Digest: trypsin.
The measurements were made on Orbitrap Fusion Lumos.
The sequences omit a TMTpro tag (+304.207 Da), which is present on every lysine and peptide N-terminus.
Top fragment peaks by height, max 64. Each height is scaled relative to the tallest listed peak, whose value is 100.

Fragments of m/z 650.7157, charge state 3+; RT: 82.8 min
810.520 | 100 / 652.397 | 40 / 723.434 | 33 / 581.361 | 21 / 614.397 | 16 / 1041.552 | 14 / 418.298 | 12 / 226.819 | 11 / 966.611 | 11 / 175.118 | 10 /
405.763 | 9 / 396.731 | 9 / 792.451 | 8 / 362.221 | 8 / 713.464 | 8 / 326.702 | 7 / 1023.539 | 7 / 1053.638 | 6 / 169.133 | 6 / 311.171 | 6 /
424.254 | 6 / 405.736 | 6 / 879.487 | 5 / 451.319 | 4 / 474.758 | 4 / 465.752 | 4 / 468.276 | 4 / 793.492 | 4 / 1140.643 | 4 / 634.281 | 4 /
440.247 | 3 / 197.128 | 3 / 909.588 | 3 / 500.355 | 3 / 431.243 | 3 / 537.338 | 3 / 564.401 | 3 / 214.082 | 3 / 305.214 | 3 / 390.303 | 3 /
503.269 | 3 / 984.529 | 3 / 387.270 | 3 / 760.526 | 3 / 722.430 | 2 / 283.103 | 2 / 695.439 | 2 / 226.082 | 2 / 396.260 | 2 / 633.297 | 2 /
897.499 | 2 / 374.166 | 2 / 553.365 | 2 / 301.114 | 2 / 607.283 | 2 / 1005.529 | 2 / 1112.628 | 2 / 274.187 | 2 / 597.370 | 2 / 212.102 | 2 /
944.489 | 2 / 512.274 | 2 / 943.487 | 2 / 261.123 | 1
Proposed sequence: LYAASSSGVPVNLLVR
Conf.: 99%
Other contenders: -
Modified residues: only the fixed ones
Share of listed intensity explained: 77%
Observed mass: 1949.125 Da
Peak annotations: [(175.12, "y_1"), (274.19, "y_2"), (387.27, "y_3"), (500.36, "y_4"), (614.40, "y_5"), (713.46, "y_6"), (810.52, "y_7"), (405.76, "y_7(2+)"), (909.59, "y_8"), (966.61, "y_9"), (1053.64, "y_10"), (418.30, "b_1"), (581.36, "b_2"), (652.40, "b_3"), (723.43, "b_4"), (897.50, "b_6"), (984.53, "b_7"), (1041.55, "b_8"), (597.37, "y_5-NH3"), (793.49, "y_7-NH3"), (792.45, "b_5-H2O"), (879.49, "b_6-H2O"), (1023.54, "b_8-H2O"), (390.30, "a_1"), (553.37, "a_2"), (695.44, "a_4"), (169.13, "int VP-CO"), (197.13, "int VP"), (311.17, "int PVN"), (424.25, "int PVNL"), (537.34, "int PVNLL"), (305.21, "intact tag")]